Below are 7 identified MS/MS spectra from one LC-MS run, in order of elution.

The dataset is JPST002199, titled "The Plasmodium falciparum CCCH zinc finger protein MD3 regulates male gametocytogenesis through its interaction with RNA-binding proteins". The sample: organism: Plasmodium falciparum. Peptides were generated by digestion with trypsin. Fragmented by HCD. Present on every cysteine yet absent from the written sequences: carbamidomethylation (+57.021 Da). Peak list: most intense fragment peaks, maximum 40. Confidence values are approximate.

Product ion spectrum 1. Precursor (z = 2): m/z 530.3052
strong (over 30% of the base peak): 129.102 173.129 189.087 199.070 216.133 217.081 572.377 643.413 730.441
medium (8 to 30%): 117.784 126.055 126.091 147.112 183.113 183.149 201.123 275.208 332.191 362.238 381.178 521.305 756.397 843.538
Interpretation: ESLSAPISKK
Reliability: almost certain
Precursor error: -1.3 ppm | Intensity explained: 84% | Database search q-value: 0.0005 | Order not fixed by the main ion series: E1-S2, P6-I7
Explained peaks:
572.377	y_5
730.441	y_7
129.102	y_1-H2O
643.413	y_6
216.133	int(SK)
217.081	b_2
199.070	b_2-H2O
189.087	a_2
173.129	int(SL-CO)
843.538	y_8
201.123	int(SL)
147.112	y_1
362.238	y_3
275.208	y_2
521.305	precursor-H2O 2+
183.113	int(SL-H2O)

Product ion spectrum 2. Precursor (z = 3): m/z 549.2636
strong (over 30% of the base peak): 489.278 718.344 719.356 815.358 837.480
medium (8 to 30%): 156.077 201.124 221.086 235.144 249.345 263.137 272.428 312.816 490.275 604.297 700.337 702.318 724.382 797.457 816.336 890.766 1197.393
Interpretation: DNKDLNDINDSNIR
Reliability: highly likely
Precursor error: -0.8 ppm | Intensity explained: 51% | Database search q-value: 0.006 | Order not fixed by the main ion series: D1-N6, S11-R14
Explained peaks:
718.344	y_6
815.358	b_7
489.278	y_4
719.356	y_6 13C
604.297	y_5
700.337	b_6
490.275	y_4 13C

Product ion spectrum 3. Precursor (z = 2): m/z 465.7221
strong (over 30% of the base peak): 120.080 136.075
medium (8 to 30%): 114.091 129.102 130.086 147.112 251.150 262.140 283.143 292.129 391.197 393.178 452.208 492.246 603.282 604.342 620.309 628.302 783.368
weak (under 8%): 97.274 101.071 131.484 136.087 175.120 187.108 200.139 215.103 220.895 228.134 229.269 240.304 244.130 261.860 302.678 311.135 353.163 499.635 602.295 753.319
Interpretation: FYQVMDK
Reliability: almost certain
Precursor error: -2.2 ppm | Intensity explained: 77% | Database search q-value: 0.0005 | Order not fixed by the main ion series: none
Explained peaks:
120.080	imm(F)
136.075	imm(Y)
283.143	a_2
129.102	y_1-H2O
393.178	y_3
262.140	y_2
603.282	y_5-NH3
147.112	y_1
391.197	int(YQV)
130.086	y_1-NH3
492.246	y_4
292.129	int(YQ)
620.309	y_5
783.368	y_6
101.071	imm(Q)
228.134	int(QV)
602.295	y_5-H2O
200.139	int(QV-CO)
244.130	y_2-H2O
311.135	b_2

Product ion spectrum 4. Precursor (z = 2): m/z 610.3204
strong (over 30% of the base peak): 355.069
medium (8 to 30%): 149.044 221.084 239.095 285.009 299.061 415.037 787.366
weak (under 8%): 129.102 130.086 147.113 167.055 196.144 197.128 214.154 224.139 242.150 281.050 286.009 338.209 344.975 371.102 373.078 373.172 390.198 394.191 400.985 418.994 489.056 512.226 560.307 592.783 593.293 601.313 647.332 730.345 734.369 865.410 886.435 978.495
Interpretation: QLIMSSGINEK
Reliability: almost certain
Precursor error: -1.3 ppm | Intensity explained: 19% | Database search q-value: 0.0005 | Order not fixed by the main ion series: Q1-L2, G7-I8, N9-E10
Explained peaks:
865.410	y_8
129.102	y_1-H2O
147.113	y_1
734.369	y_7
214.154	a_2
978.495	y_9
390.198	y_3
130.086	y_1-NH3
242.150	b_2
224.139	b_2-H2O
601.313	precursor-H2O 2+
647.332	y_6
373.172	y_3-NH3
338.209	b_3-NH3
560.307	y_5

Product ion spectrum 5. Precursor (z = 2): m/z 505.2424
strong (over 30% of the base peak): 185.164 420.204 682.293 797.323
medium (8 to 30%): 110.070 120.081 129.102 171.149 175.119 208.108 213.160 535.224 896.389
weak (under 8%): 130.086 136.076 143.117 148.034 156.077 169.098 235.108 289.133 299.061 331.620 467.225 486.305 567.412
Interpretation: IVDFDNMR
Reliability: almost certain
Precursor error: +0.4 ppm | Intensity explained: 69% | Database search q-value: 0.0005 | Order not fixed by the main ion series: N6-M7
Explained peaks:
797.323	y_6
185.164	a_2
682.293	y_5
420.204	y_3
896.389	y_7
120.081	imm(F)
175.119	y_1
213.160	b_2
535.224	y_4
289.133	y_2-NH3

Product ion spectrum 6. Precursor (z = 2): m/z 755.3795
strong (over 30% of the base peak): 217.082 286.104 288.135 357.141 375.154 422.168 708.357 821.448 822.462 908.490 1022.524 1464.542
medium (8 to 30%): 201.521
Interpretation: DTSAINSIGNNLYK
Reliability: highly likely
Precursor error: -1.7 ppm | Intensity explained: 77% | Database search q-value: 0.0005 | Order not fixed by the main ion series: D1-T2, S3-A4, G9-K14
Explained peaks:
357.141	b_4-H2O
1022.524	y_9
286.104	b_3-H2O
908.490	y_8
821.448	y_7
217.082	b_2
708.357	y_6
375.154	b_4
822.462	y_7 13C

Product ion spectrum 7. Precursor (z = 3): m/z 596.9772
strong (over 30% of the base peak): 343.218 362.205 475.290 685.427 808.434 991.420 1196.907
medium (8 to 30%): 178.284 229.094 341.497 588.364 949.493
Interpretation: NNNNNKYEIPIIGASK
Reliability: highly likely
Precursor error: -3.8 ppm | Intensity explained: 66% | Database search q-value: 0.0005 | Order not fixed by the main ion series: N3-E8, P10-I11, G13-K16
Explained peaks:
685.427	y_7
475.290	y_5
362.205	y_4
343.218	y_7 2+
991.420	b_8
229.094	b_2